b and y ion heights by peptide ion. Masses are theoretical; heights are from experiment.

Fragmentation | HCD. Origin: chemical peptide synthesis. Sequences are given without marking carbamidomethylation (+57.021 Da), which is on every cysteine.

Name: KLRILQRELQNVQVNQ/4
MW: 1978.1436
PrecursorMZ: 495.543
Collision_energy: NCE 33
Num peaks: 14
147.076 37 y_1
261.119 11 y_2
426.938 10 b_10³⁺
464.953 55 b_11³⁺
497.975 19 b_12³⁺
519.333 2 b_8²⁺
540.662 6 b_13³⁺
573.684 2 b_14³⁺
575.875 3 b_9²⁺
639.904 21 b_10²⁺
696.925 100 b_11²⁺
746.460 42 b_12²⁺
810.489 40 b_13²⁺
860.023 5 b_14²⁺

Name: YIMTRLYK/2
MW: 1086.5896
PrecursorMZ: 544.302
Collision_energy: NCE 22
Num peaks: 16
147.113 14 y_1
277.155 36 b_2
310.176 7 y_2
389.718 1 b_6²⁺
406.228 16 y_6²⁺
408.195 2 b_3
423.260 1 y_3
462.770 14 y_7²⁺
471.249 2 b_7²⁺
579.361 3 y_4
665.344 4 b_5
680.409 16 y_5
778.428 9 b_6
811.449 100 y_6
924.534 7 y_7
941.491 21 b_7

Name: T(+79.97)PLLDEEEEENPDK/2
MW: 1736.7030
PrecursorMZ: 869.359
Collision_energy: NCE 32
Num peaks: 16
147.113 10 y_1
262.140 7 y_2
279.074 6 b_2
359.193 64 y_3
392.158 13 b_3
473.235 26 y_4
602.278 17 y_5
731.321 10 y_6
778.852 23 y_13²⁺
860.363 16 y_7
989.406 24 y_8
1118.448 21 y_9
1233.475 72 y_10
1346.559 100 y_11
1459.643 10 y_12
1556.696 10 y_13

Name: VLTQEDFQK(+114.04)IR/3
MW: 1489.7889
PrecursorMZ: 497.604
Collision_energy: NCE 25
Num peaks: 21
175.119 12 y_1
213.160 26 b_2
265.674 2 y_3²⁺
288.203 17 y_2
314.207 3 b_3
329.703 2 y_4²⁺
403.238 10 y_5²⁺
525.272 4 y_7²⁺
530.341 28 y_3
571.309 3 b_5
589.302 8 y_8²⁺
639.826 100 y_9²⁺
658.399 19 y_4
686.336 7 b_6
696.367 26 y_10²⁺
805.468 9 y_5
833.404 2 b_7
920.495 13 y_6
961.463 2 b_8
1049.537 32 y_7
1177.596 1 y_8

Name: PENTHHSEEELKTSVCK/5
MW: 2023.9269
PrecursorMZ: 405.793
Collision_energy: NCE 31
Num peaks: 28
147.113 35 y_1
227.103 23 b_2
239.442 6 b_6³⁺
268.453 3 b_7³⁺
307.143 100 y_2
311.467 8 b_8³⁺
341.146 13 b_3
354.481 3 b_9³⁺
358.659 23 b_6²⁺
361.697 10 y_6²⁺
402.175 27 b_7²⁺
406.212 50 y_3
418.239 10 y_7²⁺
442.193 6 b_4
466.696 22 b_8²⁺
482.760 2 y_8²⁺
493.244 40 y_4
528.588 3 y_13³⁺
531.218 21 b_9²⁺
540.581 3 b_14³⁺
547.282 6 y_9²⁺
579.252 29 b_5
594.292 51 y_5
595.739 28 b_10²⁺
652.281 7 b_11²⁺
716.311 7 b_6
722.387 12 y_6
1190.471 4 b_10

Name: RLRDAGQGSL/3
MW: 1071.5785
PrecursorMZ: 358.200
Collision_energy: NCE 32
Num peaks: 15
132.102 69 y_1
213.650 8 b_3²⁺
219.134 15 y_2
270.192 4 b_2
271.164 100 b_4²⁺
306.682 10 b_5²⁺
335.193 83 b_6²⁺
399.222 79 b_7²⁺
426.294 2 b_3
427.733 83 b_8²⁺
471.249 24 b_9²⁺
541.320 2 b_4
612.358 1 b_5
669.379 16 b_6
854.459 10 b_8